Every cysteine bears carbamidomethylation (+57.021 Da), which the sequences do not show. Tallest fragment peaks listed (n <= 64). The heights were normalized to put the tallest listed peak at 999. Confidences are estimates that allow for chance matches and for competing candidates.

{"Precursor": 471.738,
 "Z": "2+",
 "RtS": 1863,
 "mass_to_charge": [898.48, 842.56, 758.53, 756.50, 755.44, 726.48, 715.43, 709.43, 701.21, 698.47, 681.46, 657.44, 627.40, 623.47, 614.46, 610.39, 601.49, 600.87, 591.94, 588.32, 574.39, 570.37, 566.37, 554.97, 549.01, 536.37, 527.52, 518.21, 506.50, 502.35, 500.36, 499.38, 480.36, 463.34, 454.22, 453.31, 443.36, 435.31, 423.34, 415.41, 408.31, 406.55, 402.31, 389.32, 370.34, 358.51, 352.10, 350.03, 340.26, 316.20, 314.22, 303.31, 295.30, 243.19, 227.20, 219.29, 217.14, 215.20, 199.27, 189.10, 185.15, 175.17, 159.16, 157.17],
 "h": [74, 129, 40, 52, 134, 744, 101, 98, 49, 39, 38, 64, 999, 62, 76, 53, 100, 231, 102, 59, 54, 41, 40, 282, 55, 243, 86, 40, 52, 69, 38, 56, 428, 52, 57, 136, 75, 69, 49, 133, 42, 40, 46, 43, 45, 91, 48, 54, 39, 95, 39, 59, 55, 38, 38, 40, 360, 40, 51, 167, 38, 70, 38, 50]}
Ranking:
- SEVFGFTR (0.99)
Chemical formula: C43H63N11O13; Explained intensity: 47%; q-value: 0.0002; Residues the ladder does not order: S1-E2, F6-T7
Fragment annotation: 157.17 y1-H2O | 175.17 y1 | 189.10 a2 | 217.14 b2 | 314.22 y5++ | 316.20 b3 | 423.34 y3 | 435.31 a4 | 480.36 y4 | 502.35 b5-H2O | 610.39 y5-NH3 | 627.40 y5 | 709.43 y6-NH3 | 726.48 y6

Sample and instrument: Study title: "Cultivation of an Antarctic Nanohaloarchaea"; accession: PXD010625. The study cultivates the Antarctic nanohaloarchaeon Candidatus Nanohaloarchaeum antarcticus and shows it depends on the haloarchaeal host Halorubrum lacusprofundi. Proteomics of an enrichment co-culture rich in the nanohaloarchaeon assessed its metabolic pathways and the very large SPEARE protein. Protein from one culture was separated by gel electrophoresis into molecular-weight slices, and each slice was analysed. Conditions of this sample: run type: fraction series; organism: Candidatus Nanohaloarchaeum antarcticus with Halorubrum lacusprofundi (enrichment co-culture); material: cells (whole cell protein extract); extract: SDS-PAGE gel slice, in-gel trypsin digest; fraction: gel slice 52-95 kDa. Protein cleavage by trypsin. Data were collected on Orbitrap Fusion Lumos. Low-resolution MS/MS; allow 0.5 m/z on fragment masses.